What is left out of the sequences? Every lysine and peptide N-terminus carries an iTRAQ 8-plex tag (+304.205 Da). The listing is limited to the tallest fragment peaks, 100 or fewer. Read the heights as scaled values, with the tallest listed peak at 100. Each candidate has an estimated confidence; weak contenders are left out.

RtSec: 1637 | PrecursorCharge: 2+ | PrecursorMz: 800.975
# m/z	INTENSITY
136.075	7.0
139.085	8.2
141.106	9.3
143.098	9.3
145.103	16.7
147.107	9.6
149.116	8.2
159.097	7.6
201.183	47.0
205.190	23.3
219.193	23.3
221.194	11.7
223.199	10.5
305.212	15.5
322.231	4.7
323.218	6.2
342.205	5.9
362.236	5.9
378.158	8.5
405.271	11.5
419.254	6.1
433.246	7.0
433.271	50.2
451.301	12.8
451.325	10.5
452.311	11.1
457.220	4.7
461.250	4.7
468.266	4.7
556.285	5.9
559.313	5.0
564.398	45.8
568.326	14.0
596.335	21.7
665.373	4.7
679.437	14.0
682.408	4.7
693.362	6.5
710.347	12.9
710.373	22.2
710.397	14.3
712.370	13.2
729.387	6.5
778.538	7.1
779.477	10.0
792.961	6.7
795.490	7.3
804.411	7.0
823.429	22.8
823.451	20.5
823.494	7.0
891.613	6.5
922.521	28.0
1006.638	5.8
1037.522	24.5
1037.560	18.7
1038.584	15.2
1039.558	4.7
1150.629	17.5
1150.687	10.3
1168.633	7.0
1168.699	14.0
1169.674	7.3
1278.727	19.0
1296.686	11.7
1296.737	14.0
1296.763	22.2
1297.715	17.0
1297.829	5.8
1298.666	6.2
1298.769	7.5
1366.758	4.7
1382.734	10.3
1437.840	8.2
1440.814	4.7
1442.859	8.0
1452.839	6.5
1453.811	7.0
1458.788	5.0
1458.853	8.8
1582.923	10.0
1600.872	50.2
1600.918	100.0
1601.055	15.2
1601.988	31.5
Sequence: QYNIVDLK 99%
Modified residues: only the fixed ones
Chemical formula: C59[13C]14H121N17[15N]2O20
Monoisotopic mass: 1599.9446 Da
Source protein: ABC transporter substrate-binding protein (TEU_08000, A0A097QUX1)
Position in protein: 64-71
Precursor neutral mass: 1599.935 Da
Order not fixed by the main ion series: none
Labelled peaks:
| m/z | ion |
|---|---|
| 136.075 | Y immonium |
| 305.212 | whole tag |
| 405.271 | a1 |
| 433.271 | b1 |
| 451.325 | y1 |
| 564.398 | y2 |
| 568.326 | a2 |
| 596.335 | b2 |
| 679.437 | y3 |
| 682.408 | a3 |
| 693.362 | b3-17 |
| 710.373 | b3 |
| 823.451 | b4 |
| 891.613 | y5 |
| 922.521 | b5 |
| 1037.560 | b6 |
| 1150.629 | b7 |
| 1150.687 | y7-18 |
| 1168.699 | y7 |

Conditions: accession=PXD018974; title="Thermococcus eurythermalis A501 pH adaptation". The biological source of the sample is Thermococcus eurythermalis. The proteome of the piezophilic hyperthermophilic archaeon Thermococcus eurythermalis A501 was profiled to study cross-stress adaptation. This dataset covers pH adaptation: cells grown at low pH (pH 4) or high pH (pH 9), compared with optimal conditions (85°C, pH 7, 2.3% NaCl), with four replicate cultures per condition quantified by 8-plex iTRAQ. Conditions of this sample: strain: A501; material: cells; medium: Thermococcales rich medium; time: mid-exponential phase; mixed conditions: pH 4, pH 7 (control), pH 9; genome: CP008887-CP008888. The digesting enzyme was trypsin. MS used: TripleTOF 5600.